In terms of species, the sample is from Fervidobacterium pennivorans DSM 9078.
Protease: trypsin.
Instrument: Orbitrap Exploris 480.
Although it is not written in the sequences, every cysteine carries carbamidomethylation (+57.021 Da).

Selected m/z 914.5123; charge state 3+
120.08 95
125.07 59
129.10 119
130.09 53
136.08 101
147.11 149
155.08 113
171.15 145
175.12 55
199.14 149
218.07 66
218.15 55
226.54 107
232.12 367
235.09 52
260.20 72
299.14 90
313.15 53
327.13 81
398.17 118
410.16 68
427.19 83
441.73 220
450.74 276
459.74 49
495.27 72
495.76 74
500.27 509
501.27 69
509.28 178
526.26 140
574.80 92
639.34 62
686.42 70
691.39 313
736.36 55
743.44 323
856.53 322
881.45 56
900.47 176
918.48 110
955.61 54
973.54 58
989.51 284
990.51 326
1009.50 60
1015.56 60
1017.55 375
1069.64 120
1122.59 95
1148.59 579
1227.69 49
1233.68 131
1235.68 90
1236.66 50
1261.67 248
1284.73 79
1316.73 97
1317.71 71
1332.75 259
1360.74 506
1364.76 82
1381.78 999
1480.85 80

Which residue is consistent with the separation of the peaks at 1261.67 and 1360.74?
The gap is 99.07, which matches valine (V), residue mass 99.07.

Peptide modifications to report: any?
Modifications to report: none.

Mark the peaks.
- F immonium, 120.08
- y1-18, 129.10
- y1-17, 130.09
- y1, 147.11
- internal PG, 155.08
- y2, 260.20
- internal PGSA, 313.15
- internal PGSAN, 427.19
- b9-18(2+), 450.74
- b9(2+), 459.74
- b5-17, 495.27
- b10-18(2+), 500.27
- b10(2+), 509.28
- internal PGSANV, 526.26
- b11(2+), 574.80
- y7, 686.42
- y15(2+), 691.39
- y8, 743.44
- y9, 856.53
- b9-18, 900.47
- b9, 918.48
- b10, 1017.55
- y11, 1069.64
- b11, 1148.59
- y13, 1227.69
- a12, 1233.68
- b12, 1261.67
- y14, 1284.73
- a13, 1332.75
- b13, 1360.74
- y15-17, 1364.76
- y15, 1381.78
- y16, 1480.85

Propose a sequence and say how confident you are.
RALNGGFTTVMIVPGSANVIGGQGAIIK (high)

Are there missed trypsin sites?
The chain stayed uncut after R1, which makes 1.

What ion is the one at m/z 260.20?
m/z 260.20, ion y2, the last 2 residues (IK), charge 1+.

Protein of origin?
Amidohydrolase, imidazolonepropionase (Ferpe_0662, H9UB97), residues 103 to 130.

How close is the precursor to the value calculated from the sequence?
Calculated m/z 914.5092 implies an error of +3.4 ppm.